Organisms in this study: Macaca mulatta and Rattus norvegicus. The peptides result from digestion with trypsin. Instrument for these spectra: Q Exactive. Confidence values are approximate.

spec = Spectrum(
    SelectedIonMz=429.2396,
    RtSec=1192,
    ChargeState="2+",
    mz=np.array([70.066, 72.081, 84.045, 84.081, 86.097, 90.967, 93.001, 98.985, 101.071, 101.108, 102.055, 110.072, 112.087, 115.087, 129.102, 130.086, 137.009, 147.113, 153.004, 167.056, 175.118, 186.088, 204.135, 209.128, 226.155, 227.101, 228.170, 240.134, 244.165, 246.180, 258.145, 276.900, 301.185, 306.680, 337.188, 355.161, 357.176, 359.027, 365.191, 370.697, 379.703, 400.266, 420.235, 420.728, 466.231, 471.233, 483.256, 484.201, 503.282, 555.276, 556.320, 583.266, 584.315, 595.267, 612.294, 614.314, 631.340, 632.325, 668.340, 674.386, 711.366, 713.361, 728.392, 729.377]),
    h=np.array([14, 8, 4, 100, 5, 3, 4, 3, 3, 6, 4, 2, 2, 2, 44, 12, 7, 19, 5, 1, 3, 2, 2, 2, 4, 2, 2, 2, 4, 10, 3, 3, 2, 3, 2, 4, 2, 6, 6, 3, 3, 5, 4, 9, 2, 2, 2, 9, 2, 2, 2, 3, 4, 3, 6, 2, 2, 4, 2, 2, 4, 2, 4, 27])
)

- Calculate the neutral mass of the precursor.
  856.465 Da, where the mass equals 2 times (m/z − 1.00728).

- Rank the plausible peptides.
  - KPEQEVK | 0.99

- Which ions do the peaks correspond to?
  70.066,P immonium
72.081,V immonium
84.045,E-18 immonium
84.081,K-17 immonium
101.071,Q immonium
101.108,a_1
102.055,E immonium
129.102,y_1-18
130.086,y_1-17
147.113,y_1
209.128,b_2-17
226.155,b_2
228.170,y_2-18
246.180,y_2
337.188,b_3-18
355.161,internal PEQ
357.176,internal QEV
365.191,y_6^2
420.235,precursor-18^2
420.728,precursor-17^2
466.231,b_4-17
483.256,b_4
484.201,internal PEQE
503.282,y_4
595.267,b_5-17
612.294,b_5
614.314,y_5-18
632.325,y_5
711.366,b_6
729.377,y_6

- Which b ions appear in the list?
  b2, b4, b5 and b6.

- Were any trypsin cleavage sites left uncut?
  None.

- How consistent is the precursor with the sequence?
  The calculated value is m/z 429.2400, and the resulting error is -0.9 ppm.

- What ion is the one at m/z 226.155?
  The peak at m/z 226.155 belongs to b_2, i.e. the first 2 residues (KP), charge 1+.